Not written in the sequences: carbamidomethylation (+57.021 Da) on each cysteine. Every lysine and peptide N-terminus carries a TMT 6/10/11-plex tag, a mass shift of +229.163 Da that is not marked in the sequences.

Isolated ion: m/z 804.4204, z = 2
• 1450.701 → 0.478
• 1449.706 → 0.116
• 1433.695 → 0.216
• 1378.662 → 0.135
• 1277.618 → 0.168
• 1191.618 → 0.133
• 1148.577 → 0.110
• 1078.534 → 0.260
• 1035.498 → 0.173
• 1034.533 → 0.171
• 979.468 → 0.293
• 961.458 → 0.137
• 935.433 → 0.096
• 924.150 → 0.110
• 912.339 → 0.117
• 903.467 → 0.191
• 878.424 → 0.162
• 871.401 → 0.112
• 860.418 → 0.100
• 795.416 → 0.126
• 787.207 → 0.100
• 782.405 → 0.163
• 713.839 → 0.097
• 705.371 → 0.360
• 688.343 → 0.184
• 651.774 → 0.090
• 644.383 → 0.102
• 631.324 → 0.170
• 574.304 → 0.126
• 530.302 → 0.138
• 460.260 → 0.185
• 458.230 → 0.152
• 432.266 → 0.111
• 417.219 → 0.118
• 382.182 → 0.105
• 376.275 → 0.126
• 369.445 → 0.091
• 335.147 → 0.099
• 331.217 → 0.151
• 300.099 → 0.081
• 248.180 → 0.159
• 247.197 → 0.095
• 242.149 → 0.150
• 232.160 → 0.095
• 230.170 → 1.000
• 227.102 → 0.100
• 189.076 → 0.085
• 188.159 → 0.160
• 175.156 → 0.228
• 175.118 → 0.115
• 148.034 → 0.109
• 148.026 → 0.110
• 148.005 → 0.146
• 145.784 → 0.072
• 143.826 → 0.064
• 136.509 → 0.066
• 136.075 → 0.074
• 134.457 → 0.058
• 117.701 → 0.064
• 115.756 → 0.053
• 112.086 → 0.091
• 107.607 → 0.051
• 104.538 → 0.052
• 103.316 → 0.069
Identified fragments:
y1	175.118
y3	417.219
y4	530.302
y9	1034.533
y10	1148.577
y11	1277.618
b1	331.217
b2	460.260
b3	574.304
b4	631.324
b5	688.343
b6	878.424
b7	979.468
b8	1078.534
b9	1191.618
y7-NH3	903.467
b7-H2O	961.458
a2	432.266
precursor-H2O^2	795.416
imm R-NH3	112.086
intact tag	230.170
Call: TENGGW(kyn)TVIQNR
Probability correct: 90%
Modified residues: oxidation to kynurenine on W6
Elemental formula: C65[13C]4H111N20[15N]O23
Calculated mass: 1606.8266 Da
Explained intensity: 44%
Species: Mus musculus
Neutral mass: 1606.826 Da
Residues whose order the peaks leave open: Q10-N11

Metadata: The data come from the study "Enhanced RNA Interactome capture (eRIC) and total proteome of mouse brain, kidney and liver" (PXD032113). Material from Mus musculus was analysed. Sample details: strain: C57BL/6J; genotype: wild type. Digest: trypsin. Analysis was carried out on Orbitrap Fusion Lumos.